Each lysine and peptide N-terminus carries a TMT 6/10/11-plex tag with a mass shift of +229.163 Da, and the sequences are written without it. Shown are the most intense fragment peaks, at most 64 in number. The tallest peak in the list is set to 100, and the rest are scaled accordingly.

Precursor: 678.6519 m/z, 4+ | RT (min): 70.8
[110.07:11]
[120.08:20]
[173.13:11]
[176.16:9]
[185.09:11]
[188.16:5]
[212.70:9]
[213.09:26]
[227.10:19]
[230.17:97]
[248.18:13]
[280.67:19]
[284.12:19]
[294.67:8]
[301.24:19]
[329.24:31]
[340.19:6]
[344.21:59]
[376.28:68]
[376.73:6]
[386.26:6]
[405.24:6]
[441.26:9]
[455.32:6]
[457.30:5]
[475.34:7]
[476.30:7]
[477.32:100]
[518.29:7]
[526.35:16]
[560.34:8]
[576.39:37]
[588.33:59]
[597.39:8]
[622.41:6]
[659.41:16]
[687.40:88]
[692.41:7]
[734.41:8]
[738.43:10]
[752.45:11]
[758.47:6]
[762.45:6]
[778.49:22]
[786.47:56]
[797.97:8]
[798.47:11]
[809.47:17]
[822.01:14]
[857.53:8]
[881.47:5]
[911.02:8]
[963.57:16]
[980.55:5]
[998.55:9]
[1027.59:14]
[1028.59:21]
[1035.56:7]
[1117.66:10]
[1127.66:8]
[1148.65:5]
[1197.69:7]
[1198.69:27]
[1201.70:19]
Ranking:
1. NPFVVPDAPKAPEITTVTK: secure
PTMs: only the fixed ones
Calculated mass: 2710.5878 Da
Share of listed intensity explained: 75%
Bonds covered: 14 of 18
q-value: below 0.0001
Protein's organism: Equus caballus
Measured neutral mass: 2710.578 Da
Peak annotations:
ion	m/z
immonium F	120.08
int. PD-28	185.09
int. PD	213.09
int. PE	227.10
cleaved tag	230.17
int. PDA	284.12
int. PEI	340.19
b1	344.21
y1	376.28
b2	441.26
int. PK	455.32
y2	477.32
int. APK	526.35
a3	560.34
y3	576.39
b3	588.33
int. APKA	597.39
a4	659.41
b4	687.40
int. PDAPK	738.43
int. PKAPE	752.45
a5	758.47
b10(2+)	762.45
y5	778.49
b5	786.47
b11(2+)	797.97
b11(2+) iso1	798.47
int. PDAPKA	809.47
y11(2+)	822.01
y12(2+)	857.53
b13(2+)	911.02
y14(2+)	963.57
b7-18	980.55
b7	998.55
y8	1117.66
y17-17(2+)	1127.66

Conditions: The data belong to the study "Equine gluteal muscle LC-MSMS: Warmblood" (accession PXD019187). The sample was obtained from Equus caballus. Experimental condition: strain: Warmblood; material: gluteus medius muscle; mixed groups: myofibrillar myopathy and control horses in one TMT10 set; extract: RIPA buffer protein extract, tryptic peptides. Enzyme used for proteolysis: trypsin. Data acquired on Q Exactive HF.